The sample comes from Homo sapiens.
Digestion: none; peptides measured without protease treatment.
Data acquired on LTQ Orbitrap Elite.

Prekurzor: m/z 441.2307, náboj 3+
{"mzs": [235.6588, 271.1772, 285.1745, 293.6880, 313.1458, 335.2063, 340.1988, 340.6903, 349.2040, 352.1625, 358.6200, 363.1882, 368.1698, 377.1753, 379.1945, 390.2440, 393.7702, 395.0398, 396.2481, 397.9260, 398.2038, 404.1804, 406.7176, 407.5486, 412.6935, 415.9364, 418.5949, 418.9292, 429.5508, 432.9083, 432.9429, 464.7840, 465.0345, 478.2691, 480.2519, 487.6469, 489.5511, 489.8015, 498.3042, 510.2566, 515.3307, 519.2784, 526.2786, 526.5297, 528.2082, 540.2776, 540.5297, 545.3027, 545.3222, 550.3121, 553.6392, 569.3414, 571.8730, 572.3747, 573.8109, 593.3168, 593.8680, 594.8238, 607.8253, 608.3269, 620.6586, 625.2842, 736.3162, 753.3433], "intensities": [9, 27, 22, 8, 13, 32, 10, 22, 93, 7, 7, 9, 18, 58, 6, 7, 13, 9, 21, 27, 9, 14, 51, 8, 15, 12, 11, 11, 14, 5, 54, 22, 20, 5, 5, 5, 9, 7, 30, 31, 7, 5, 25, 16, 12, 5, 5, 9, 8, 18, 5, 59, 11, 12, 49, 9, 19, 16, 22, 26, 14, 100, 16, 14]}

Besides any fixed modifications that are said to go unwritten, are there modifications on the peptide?
None to report.

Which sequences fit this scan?
VREIAQDFKTD
Reliability: 99%

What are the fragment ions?
285.1745: b5++
313.1458: y5++
340.1988: b6-H2O++
340.6903: b6-NH3++
349.2040: b6++
363.1882: y3+
368.1698: y6-H2O++
377.1753: y6++
398.2038: b7-NH3++
404.1804: y7-NH3++
406.7176: b7++
412.6935: y7++
480.2519: b8++
498.3042: b4+
510.2566: y4+
569.3414: b5+
594.8238: b10++
625.2842: y5+
736.3162: y6-NH3+
753.3433: y6+

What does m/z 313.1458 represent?
Peak at m/z 313.1458, assigned y5++: the last 5 residues (DFKTD), charge 2+.